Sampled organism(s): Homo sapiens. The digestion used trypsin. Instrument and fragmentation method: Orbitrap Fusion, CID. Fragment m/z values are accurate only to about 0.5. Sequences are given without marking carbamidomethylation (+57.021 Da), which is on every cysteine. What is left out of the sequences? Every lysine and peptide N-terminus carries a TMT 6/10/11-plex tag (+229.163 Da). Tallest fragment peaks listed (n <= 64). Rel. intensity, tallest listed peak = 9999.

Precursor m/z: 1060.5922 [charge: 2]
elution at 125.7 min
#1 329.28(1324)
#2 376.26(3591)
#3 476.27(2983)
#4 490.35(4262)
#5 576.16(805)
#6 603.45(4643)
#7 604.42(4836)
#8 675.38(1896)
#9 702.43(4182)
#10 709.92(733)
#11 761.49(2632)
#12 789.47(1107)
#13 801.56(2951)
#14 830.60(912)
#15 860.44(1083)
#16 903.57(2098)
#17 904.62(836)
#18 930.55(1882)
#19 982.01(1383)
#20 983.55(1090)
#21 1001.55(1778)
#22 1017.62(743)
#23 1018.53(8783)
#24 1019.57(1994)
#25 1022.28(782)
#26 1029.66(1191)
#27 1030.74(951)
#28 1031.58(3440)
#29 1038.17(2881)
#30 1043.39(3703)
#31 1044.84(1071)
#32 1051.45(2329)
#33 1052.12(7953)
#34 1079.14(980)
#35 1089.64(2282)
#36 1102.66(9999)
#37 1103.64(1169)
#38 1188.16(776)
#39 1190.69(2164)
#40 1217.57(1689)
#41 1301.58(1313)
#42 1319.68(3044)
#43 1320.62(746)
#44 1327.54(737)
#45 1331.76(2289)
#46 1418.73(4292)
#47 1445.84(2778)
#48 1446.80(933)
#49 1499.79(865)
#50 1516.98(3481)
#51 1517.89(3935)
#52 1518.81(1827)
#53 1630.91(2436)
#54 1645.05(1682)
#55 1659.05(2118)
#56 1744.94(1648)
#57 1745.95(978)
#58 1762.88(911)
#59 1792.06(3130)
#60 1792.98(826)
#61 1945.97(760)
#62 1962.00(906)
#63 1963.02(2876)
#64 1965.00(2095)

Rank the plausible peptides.
VFQANNDATEVVLNK, 99%

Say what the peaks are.
m/z 1102.66: y_8
m/z 1018.53: b_7
m/z 604.42: b_3
m/z 603.45: y_3
m/z 1418.73: b_11
m/z 490.35: y_2
m/z 702.43: y_4
m/z 1517.89: b_12
m/z 376.26: y_1
m/z 1516.98: y_12
m/z 1031.58: y_7
m/z 1792.06: y_14
m/z 1319.68: b_10
m/z 476.27: b_2
m/z 801.56: y_5
m/z 1445.84: y_11
m/z 761.49: a_5
m/z 1630.91: b_13
m/z 1051.45: precursor-H2O^2
m/z 1331.76: y_10
m/z 1089.64: b_8
m/z 1190.69: b_9
m/z 903.57: b_6
m/z 1019.57: b_7 13C
m/z 675.38: b_4
m/z 930.55: y_6
m/z 1518.81: b_12 13C
m/z 1001.55: b_7-NH3
m/z 1645.05: y_13
m/z 1744.94: b_14
m/z 329.28: b_1
m/z 1301.58: b_10-H2O
m/z 1103.64: y_8 13C
m/z 789.47: b_5
m/z 1745.95: b_14 13C
m/z 1446.80: y_11 13C
m/z 1499.79: b_12-H2O or y_12-NH3
m/z 904.62: b_6 13C
m/z 1792.98: y_14 13C
m/z 1320.62: b_10 13C
m/z 709.92: b_11^2

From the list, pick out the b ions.
b1, b2, b3, b4, b5, b6, b7, b8, b9, b10, b11, b12, b13 and b14.

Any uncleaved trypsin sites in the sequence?
The peptide contains none.